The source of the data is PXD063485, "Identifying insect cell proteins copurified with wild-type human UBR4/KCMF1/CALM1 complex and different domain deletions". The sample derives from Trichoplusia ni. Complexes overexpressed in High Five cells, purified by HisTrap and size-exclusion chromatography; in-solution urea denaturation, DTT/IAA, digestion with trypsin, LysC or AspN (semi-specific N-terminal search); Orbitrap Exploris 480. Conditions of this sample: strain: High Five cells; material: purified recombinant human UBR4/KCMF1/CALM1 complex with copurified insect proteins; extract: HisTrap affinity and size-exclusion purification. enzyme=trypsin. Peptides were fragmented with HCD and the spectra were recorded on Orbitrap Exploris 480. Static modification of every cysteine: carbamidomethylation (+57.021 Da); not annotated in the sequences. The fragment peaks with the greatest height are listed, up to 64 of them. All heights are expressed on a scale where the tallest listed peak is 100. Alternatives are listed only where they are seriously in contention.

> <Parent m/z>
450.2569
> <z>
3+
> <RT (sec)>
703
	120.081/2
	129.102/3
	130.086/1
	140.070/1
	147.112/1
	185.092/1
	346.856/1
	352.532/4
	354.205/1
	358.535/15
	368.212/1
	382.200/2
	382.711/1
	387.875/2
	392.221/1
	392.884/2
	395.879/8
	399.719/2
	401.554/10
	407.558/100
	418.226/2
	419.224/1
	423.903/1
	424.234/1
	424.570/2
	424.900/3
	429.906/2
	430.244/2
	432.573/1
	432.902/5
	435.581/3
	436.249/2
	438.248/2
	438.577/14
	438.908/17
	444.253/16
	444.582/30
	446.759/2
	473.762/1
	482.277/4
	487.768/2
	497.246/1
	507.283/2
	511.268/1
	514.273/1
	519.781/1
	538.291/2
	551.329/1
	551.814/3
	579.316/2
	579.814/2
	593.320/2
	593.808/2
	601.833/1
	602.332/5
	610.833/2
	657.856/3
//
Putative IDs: {"QTRAGQRTRFK": 0.99}
Mods: none
Elemental formula: C56H97N23O16
Intensity explained: 25%
Bonds covered: 5 of 10
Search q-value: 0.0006
Organism: Trichoplusia ni
Residues the ladder does not order: Q1-R3, Q6-R7, T8-F10
Peaks accounted for: 444.582 = precursor-NH3+++, 444.253 = precursor-H2O+++, 482.277 = y8++, 129.102 = y1-H2O, 551.814 = y9-NH3++, 446.759 = y7++, 438.248 = y7-NH3++, 593.320 = b10-NH3++, 120.081 = imm(F), 399.719 = b7++, 497.246 = b5-NH3, 473.762 = y8-NH3++, 551.329 = y4, 130.086 = y1-NH3, 147.112 = y1, 519.781 = b9-NH3++, 514.273 = b5, 601.833 = b10++